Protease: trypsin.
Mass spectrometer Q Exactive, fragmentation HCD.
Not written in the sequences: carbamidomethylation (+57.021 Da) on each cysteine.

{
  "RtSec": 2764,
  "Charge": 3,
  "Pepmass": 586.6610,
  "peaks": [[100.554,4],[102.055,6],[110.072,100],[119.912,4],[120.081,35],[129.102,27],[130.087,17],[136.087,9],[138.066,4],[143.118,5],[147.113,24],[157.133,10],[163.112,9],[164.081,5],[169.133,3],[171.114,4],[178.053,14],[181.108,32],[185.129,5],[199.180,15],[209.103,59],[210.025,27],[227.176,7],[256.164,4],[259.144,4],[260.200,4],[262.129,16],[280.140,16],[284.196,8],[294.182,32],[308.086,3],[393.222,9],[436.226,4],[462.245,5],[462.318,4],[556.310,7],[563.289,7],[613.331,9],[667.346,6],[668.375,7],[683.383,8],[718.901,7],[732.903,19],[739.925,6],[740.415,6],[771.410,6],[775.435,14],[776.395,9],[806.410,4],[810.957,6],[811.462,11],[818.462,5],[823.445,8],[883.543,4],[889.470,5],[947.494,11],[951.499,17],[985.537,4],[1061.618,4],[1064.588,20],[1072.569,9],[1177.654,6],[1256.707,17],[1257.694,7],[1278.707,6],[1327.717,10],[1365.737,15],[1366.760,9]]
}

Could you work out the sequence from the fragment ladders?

Precursor m/z = 586.6610, charge = 3+, neutral mass = 1756.961 Da.

y ladder, read from the C-terminal end, beginning with water plus a proton (19.018):
y1 147.113: +128.095 = K
y2 294.182: +147.069 = F
y? 667.346: +373.164 = a stretch of undetermined residues
y? 823.445: +156.099 = R
y? 951.499: +128.054 = Q
y? 1064.588: +113.089 = L/I
y? 1177.654: +113.066 = L/I
y? 1278.707: +101.053 = T
y? 1365.737: +87.030 = S
Step from the final y ion to the whole peptide (MH+): 392.23 = a stretch of undetermined residues

The b ladder begins at 1.007 (a proton) and is read from the N-terminus:
b2 209.103: +208.096 = tentatively A + H, order unknown
b3 280.140: +71.037 = A
b4 393.222: +113.082 = L/I

The steps fix <208.096>ALSTLLQR<373.164>FK, where a mass stands for residues that they leave open. L is written for L/I.

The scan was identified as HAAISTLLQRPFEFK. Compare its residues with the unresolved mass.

Gap 208.096 -> HA (208.096)
Gap 373.164 -> PFE (373.164)
Total: 1756.962 Da calculated, 1756.961 Da from the precursor.

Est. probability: 0.99
Ions assigned:
147.113: y1
294.182: y2
667.346: y5
823.445: y6
951.499: y7
1064.588: y8
1177.654: y9
1278.707: y10
1365.737: y11
683.383: y11(2+)
739.925: y12(2+)
775.435: y13(2+)
810.957: y14(2+)
209.103: b2
280.140: b3
393.222: b4
668.375: b12(2+)
732.903: b13(2+)
129.102: y1-H2O
130.087: y1-NH3
806.410: y6-NH3
262.129: b3-H2O
462.245: b5-H2O
563.289: b6-H2O
181.108: a2
157.133: int. AI-CO
185.129: int. AI
199.180: int. LL-CO
227.176: int. LL
256.164: int. AAI
102.055: immonium E
110.072: immonium H
120.081: immonium F
811.462: y14(2+)+i